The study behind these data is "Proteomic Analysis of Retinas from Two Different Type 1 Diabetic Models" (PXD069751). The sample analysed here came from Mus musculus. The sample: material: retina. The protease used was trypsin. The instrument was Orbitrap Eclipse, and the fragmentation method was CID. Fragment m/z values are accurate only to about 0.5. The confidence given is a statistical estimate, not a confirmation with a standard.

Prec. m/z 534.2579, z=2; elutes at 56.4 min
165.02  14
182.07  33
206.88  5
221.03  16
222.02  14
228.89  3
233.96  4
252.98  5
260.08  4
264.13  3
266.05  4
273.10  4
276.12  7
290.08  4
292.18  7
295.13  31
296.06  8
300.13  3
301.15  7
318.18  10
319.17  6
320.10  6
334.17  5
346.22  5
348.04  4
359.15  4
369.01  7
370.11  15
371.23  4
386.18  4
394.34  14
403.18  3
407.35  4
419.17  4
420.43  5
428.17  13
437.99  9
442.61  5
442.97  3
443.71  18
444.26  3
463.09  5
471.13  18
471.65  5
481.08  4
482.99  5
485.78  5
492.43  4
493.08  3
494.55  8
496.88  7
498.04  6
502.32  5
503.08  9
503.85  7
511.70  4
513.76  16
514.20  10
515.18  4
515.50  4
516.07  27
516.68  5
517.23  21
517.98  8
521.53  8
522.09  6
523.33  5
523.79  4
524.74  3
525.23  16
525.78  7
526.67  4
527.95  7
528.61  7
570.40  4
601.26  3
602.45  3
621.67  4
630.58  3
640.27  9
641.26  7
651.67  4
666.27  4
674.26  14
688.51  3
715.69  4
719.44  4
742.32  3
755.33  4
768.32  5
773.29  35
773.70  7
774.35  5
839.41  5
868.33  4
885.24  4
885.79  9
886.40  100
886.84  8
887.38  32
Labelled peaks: 182.07 -> y1 +Y | 295.13 -> y2 +L | 394.34 -> y3 +V | 640.27 -> y5 +DM | 768.32 -> y6 +Q | 839.41 -> y7 +A | 300.13 -> b3 +DIA | 428.17 -> b4 +Q | 674.26 -> b6 +DM | 773.29 -> b7 +V | 886.40 -> b8 +L | 165.02 -> y1-NH3 | 755.33 -> b7-H2O
Hits:
- DIAQDMVLY, probability 99%
Mods: none | Formula: C47H74N10O16S | Calculated mass: 1066.5005 Da | Precursor error: +0.7 ppm | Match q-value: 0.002 | Cleavage: one end was not made by the enzyme | Order taken from the database: D1-I2, D5-M6